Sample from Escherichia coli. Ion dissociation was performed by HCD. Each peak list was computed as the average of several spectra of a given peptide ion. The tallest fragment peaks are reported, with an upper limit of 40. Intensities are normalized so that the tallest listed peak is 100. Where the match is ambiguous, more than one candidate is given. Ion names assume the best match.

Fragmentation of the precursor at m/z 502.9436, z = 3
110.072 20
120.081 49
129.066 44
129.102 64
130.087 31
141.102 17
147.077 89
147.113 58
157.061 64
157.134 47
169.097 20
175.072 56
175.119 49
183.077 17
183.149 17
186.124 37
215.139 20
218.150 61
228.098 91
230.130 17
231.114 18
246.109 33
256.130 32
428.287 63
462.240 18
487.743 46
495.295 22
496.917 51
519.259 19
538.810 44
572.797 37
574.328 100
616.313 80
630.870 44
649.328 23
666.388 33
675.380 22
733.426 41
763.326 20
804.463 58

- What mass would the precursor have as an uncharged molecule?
  Computed: 1505.809 Da. Method: (m/z − 1.00728) × 3.

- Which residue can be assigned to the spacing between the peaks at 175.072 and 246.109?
  Subtraction gives 71.037, which matches the residue mass of alanine (A) (71.037).

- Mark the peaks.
  120.081: immonium F, 129.102: y1-18, 130.087: y1-17, 147.077: a2, 147.113: y1, 157.061: b2-18, 175.072: b2, 218.150: y2, 228.098: b3-18, 246.109: b3, 428.287: y4, 733.426: y7, 804.463: y8

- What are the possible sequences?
  SSALASK(cm)ATGFPIAK - confident